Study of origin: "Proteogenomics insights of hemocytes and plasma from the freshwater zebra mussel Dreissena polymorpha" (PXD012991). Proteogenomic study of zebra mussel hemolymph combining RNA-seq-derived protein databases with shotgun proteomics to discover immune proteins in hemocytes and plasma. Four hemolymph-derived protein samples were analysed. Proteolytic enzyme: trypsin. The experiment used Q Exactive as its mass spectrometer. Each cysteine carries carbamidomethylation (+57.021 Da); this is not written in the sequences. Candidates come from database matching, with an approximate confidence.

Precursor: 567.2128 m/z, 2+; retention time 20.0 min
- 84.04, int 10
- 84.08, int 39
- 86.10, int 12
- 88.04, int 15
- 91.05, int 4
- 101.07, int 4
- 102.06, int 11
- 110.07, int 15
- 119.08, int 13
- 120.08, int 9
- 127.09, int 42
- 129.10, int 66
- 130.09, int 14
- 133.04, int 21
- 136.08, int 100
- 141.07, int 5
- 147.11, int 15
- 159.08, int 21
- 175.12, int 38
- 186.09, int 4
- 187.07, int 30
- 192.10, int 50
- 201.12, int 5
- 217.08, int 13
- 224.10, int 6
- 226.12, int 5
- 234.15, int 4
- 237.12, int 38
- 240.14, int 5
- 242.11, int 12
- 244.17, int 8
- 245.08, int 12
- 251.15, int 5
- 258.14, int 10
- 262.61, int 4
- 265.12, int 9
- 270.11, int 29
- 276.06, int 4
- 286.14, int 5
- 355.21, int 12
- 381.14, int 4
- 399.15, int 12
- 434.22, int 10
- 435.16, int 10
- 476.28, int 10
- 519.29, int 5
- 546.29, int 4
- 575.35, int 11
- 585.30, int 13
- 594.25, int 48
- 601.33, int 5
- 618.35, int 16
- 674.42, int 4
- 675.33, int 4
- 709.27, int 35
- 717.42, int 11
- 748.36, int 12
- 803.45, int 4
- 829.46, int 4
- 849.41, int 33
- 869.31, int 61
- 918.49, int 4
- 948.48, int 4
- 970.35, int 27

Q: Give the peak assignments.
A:
- y1 +R, 175.12
- y3 +CV, 434.22
- y4 +C, 594.25
- y5 +N(+0.98), 709.27
- y6 +C, 869.31
- y6^2, 435.16
- y7 +T, 970.35
- b2 +YT, 265.12
- a2, 237.12
- imm(C(cam)), 133.04
- imm(Y), 136.08

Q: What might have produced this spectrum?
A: YTCN(+0.98)CCVR
Est. probability: 99%
Close rivals: none close